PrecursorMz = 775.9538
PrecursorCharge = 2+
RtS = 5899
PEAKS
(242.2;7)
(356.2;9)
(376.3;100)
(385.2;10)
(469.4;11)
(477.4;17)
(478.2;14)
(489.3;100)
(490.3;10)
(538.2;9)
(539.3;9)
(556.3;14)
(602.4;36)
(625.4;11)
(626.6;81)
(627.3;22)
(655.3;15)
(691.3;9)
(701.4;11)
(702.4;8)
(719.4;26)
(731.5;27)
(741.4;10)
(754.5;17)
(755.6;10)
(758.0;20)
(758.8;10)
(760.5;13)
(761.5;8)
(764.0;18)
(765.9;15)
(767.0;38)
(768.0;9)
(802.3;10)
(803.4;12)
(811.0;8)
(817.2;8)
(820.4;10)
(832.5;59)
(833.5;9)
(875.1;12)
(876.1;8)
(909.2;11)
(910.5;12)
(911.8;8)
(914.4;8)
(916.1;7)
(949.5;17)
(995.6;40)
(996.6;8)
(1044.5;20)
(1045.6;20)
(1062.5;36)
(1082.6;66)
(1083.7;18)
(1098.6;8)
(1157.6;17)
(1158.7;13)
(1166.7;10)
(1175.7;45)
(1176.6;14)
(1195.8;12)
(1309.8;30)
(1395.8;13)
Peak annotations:
489.3,y2
376.3,y1
1082.6,y7
832.5,y5
1175.7,b10
995.6,y6
767.0,prec-H2O^2
1062.5,b9
602.4,y3
1309.8,y9
731.5,y4
719.4,b6
1045.6,b9-NH3
1044.5,b9-H2O
1083.7,y7+i
1157.6,b10-H2O
949.5,b8
655.3,y9^2
1176.6,b10+i
556.3,b5
1158.7,b10-H2O+i
1195.8,y8
803.4,b7-NH3
701.4,b6-H2O
469.4,b4
802.3,b7-H2O
820.4,b7
490.3,y2+i
539.3,b5-NH3
356.2,b3
833.5,y5+i
996.6,y6+i
242.2,b2
Best candidate: LQNLSYTEILK[TMT6plex] (99%)
Modified residues: a TMT 6/10/11-plex tag on K11; Formula: C68[13C]4H120N15[15N]O21; Calculated monoisotopic mass: 1549.8918 Da; Precursor mass error: +0.8 ppm; Backbone bonds with an ion: 9 of 10; Protein: Engulfment and cell motility protein 1 (ELMO1, Q92556); Protein positions: 506-516; Protein's organism: Homo sapiens; Neutral mass: 1549.893 Da; Residues the ladder does not order: L1-Q2

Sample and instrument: The sample comes from Homo sapiens. Proteolysis: trypsin. Instrument: Orbitrap Fusion Lumos, CID. Fragment masses are of low resolution, good to about 0.5 m/z.